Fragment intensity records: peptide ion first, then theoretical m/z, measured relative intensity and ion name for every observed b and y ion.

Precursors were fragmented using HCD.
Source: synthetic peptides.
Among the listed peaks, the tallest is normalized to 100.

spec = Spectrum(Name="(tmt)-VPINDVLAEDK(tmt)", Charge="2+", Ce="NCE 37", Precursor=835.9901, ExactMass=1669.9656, MZ=[329.239, 376.276, 426.291, 491.303, 539.375, 620.345, 653.418, 671.874, 691.382, 768.445, 804.466, 867.514, 903.535, 980.598, 1018.562, 1051.635, 1132.605, 1180.677, 1245.689, 1295.704, 1342.742], intensity=[100, 57, 4, 18, 5, 17, 3, 2, 31, 19, 27, 7, 17, 6, 6, 3, 11, 2, 3, 5, 42], label=["b_1", "y_1", "b_2", "y_2", "b_3", "y_3", "b_4", "y_10++", "y_4", "b_5", "y_5", "b_6", "y_6", "b_7", "y_7", "b_8", "y_8", "b_9", "y_9", "b_10", "y_10"])

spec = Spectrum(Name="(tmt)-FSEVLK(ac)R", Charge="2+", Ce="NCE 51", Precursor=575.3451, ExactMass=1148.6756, MZ=[175.119, 345.224, 377.239, 458.309, 464.271, 557.377, 593.313, 692.382, 773.452, 805.466], intensity=[100, 11, 23, 7, 23, 14, 96, 29, 6, 5], label=["y_1", "y_2", "b_1", "y_3", "b_2", "y_4", "b_3", "b_4", "y_6", "b_5"])

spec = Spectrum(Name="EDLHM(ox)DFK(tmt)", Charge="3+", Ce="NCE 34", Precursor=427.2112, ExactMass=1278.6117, MZ=[262.176, 376.276, 461.736, 518.278, 523.344, 575.792, 638.371, 785.406], intensity=[1, 100, 10, 2, 12, 2, 6, 2], label=["y_2++", "y_1", "y_5++", "y_6++", "y_2", "y_7++", "y_3", "y_4"])

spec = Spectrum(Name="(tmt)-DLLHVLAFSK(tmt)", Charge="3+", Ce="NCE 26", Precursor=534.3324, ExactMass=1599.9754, MZ=[305.692, 345.197, 354.716, 376.276, 397.752, 404.250, 447.287, 460.792, 463.308, 496.311, 515.816, 569.845, 571.365, 610.376, 613.361, 681.413, 708.424, 794.497, 807.493, 893.566], intensity=[2, 1, 100, 10, 2, 89, 3, 54, 30, 65, 2, 9, 15, 51, 3, 52, 16, 43, 4, 5], label=["y_3++", "b_1", "b_4++", "y_1", "y_5++", "b_5++", "y_6++", "b_6++", "y_2", "b_7++", "y_7++", "b_8++", "b_3", "y_3", "b_9++", "y_4", "b_4", "y_5", "b_5", "y_6"])

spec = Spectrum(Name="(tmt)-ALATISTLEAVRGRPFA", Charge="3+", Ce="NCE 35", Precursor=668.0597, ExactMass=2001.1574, MZ=[237.123, 301.207, 334.176, 401.738, 414.291, 437.256, 485.328, 490.277, 501.778, 547.299, 586.376, 608.844, 652.359, 699.460, 708.902, 728.440, 756.951, 759.425, 794.944, 835.002, 851.486, 1002.548, 1129.667], intensity=[10, 52, 39, 13, 38, 84, 35, 5, 6, 38, 100, 6, 20, 52, 12, 25, 10, 23, 40, 22, 67, 8, 14], label=["y_2", "b_1", "y_3", "y_7++", "b_2", "y_8++", "b_3", "y_4", "y_9++", "y_5", "b_4", "y_11++", "y_12++", "b_5", "y_13++", "b_12++", "b_13++", "y_14++", "y_15++", "b_14++", "y_16++", "y_9", "b_9"])

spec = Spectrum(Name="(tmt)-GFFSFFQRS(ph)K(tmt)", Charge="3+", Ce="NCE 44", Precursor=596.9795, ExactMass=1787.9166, MZ=[287.192, 376.276, 434.260, 543.274, 581.328, 623.832, 668.361, 815.429, 962.497, 1090.556], intensity=[10, 100, 19, 2, 20, 5, 37, 17, 4, 2], label=["b_1", "y_1", "b_2", "y_2", "b_3", "b_8++", "b_4", "b_5", "b_6", "b_7"])